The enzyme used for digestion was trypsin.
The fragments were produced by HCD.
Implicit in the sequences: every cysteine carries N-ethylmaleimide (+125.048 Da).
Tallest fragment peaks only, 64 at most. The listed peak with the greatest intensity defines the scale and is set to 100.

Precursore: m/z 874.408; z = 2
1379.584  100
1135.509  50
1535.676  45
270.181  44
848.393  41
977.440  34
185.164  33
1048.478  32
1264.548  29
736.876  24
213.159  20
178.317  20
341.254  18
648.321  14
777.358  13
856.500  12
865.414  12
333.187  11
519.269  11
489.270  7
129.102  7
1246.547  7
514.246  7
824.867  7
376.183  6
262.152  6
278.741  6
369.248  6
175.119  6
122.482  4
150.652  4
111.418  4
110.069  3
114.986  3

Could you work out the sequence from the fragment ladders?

The 2+ precursor at m/z 874.408 corresponds to a neutral mass of 1746.801 Da.

Here is the y series, read from the C-terminus and starting from water plus a proton (19.018):
y1 175.119: +156.101 = R
y2 262.152: +87.033 = S
y3 333.187: +71.035 = A
y4 519.269: +186.082 = W
y5 648.321: +129.052 = E
y6 777.358: +129.037 = E
y7 848.393: +71.035 = A
y8 977.440: +129.047 = E
y9 1048.478: +71.038 = A
y10 1135.509: +87.031 = S
y11 1264.548: +129.039 = E
y12 1379.584: +115.036 = D
y(n) 1535.676: +156.092 = a gap consistent with R, or G + V
MH+ exceeds the last y ion by 212.13, corresponding to a gap consistent with L/I + V

Take a proton (1.007) as the start and read the b series from the N-terminus:
b2 213.159: +212.152 = a gap consistent with L/I + V
b3 270.181: +57.022 = G
b4 369.248: +99.067 = V

Together the steps give {212.152}GVDESAEAEEWASR, with each open stretch written as its mass.

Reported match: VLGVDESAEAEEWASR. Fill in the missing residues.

212.152 Da is VL, whose residues add up to 212.152.
Its calculated mass is 1746.806 Da, and the precursor gives 1746.801.

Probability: 99%
Fragment annotation:
y1 175.119
y2 262.152
y3 333.187
y4 519.269
y5 648.321
y6 777.358
y7 848.393
y8 977.440
y9 1048.478
y10 1135.509
y11 1264.548
y12 1379.584
y14 1535.676
y15(2+) 824.867
b2 213.159
b3 270.181
b4 369.248
y11-H2O 1246.547
a2 185.164
a4 341.254
precursor-H2O(2+) 865.414